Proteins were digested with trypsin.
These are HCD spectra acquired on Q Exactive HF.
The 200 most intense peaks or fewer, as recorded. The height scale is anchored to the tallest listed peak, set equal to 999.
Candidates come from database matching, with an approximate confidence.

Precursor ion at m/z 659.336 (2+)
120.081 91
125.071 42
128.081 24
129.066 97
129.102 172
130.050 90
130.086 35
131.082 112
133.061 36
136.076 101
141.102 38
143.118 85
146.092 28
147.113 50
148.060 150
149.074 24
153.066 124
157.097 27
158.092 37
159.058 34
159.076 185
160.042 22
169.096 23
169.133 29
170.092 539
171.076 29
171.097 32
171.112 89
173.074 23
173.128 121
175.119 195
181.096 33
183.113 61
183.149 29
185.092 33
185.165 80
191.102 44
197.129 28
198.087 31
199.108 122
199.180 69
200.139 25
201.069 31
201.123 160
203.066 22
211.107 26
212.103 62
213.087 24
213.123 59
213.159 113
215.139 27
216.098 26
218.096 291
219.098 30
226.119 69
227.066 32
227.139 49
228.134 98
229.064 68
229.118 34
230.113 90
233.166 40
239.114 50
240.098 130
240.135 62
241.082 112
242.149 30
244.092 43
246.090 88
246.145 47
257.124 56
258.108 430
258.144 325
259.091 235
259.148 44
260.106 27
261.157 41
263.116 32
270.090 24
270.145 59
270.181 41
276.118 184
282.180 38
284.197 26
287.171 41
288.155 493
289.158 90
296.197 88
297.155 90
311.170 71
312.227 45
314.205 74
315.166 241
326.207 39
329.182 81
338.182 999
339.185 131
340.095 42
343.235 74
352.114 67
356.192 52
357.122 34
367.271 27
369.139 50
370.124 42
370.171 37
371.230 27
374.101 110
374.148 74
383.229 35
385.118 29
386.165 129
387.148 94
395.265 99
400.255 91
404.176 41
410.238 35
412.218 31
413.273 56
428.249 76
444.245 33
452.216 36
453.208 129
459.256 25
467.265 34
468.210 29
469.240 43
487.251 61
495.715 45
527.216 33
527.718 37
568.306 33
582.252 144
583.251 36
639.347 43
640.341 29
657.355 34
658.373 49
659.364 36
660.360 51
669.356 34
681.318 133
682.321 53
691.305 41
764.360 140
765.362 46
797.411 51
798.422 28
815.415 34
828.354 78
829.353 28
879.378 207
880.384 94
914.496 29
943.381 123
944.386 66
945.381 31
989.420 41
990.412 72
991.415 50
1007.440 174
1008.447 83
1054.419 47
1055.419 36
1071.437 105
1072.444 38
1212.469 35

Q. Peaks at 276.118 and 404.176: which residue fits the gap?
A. Here the gap is 128.058, a match for glutamine (Q) with its residue mass of 128.059.

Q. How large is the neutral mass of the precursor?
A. From (m/z − 1.00728) × 2 we get 1316.657 Da.

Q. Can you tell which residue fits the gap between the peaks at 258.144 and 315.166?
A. The observed gap, 57.022, agrees with the residue mass of glycine (G), 57.021.

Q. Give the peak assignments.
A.
130.050	y1-18
131.082	a2
148.060	y1
159.076	b2
228.134	int AVG
240.135	b3-18
258.108	y2-18
258.144	b3
259.091	y2-17
259.148	b3 isotope
270.181	int VGI
276.118	y2
287.171	a4
297.155	b4-18
311.170	int TQV-18
315.166	b4
329.182	int TQV
356.192	int QVQ
386.165	y3-18
387.148	y3-17
400.255	a5
404.176	y3
410.238	b5-18
428.249	b5
467.265	b6-18
568.306	b7-18
669.356	b8-18
797.411	b9-18
798.422	b9-18 isotope
815.415	b9
914.496	b10

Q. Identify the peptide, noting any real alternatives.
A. SAVGIGTTQVQQE
Confidence: 0.99
Alternative assignments: none

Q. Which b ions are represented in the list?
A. b2, b3, b4, b5, b9 and b10.

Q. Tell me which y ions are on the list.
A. y1, y2 and y3.